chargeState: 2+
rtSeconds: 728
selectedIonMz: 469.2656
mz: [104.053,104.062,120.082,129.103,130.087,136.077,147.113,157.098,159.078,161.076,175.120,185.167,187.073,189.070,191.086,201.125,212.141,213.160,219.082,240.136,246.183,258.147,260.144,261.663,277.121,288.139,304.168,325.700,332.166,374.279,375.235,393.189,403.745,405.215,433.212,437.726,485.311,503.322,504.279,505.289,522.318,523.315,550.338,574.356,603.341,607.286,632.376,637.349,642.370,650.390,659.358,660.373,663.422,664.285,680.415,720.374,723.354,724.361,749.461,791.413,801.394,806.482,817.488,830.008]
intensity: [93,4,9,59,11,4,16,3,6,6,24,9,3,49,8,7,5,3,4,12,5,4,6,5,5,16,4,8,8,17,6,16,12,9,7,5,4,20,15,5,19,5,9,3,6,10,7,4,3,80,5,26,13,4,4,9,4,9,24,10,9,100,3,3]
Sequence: MGVFEKVK
Conf.: 99%
Modified residues: none
Elemental formula: C43H72N10O11S
Mass error: +6.8 ppm
Intensity explained: 68%
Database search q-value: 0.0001
Measured neutral mass: 936.517 Da
Order taken from the database: none
Fragment annotation:
104.05: imm(M)
120.08: imm(F)
129.10: y1-H2O
130.09: y1-NH3
147.11: y1
157.10: int GV
161.08: a2
189.07: b2
240.14: int EK-H2O
246.18: y2
258.15: int EK
260.14: a3
277.12: int FE
288.14: b3
304.17: int GVF
325.70: y5^2
374.28: y3
375.24: y6^2
403.75: y7^2
405.22: int FEK
433.21: int GVFE
485.31: y4-H2O
503.32: y4
632.38: y5-H2O
650.39: y5
749.46: y6
791.41: b7
806.48: y7

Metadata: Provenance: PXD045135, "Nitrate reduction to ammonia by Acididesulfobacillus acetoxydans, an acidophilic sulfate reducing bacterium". Organism(s): Acididesulfobacillus acetoxydans. The sample: strain: DSM 29876; material: cells; medium: anoxic basal medium with glycerol and yeast extract; time: mid-exponential phase; treatment: sulfate as electron acceptor (20 mM sulfate). Digestion was done with trypsin. Tandem mass spectra were obtained on Orbitrap Exploris 480 by means of HCD fragmentation.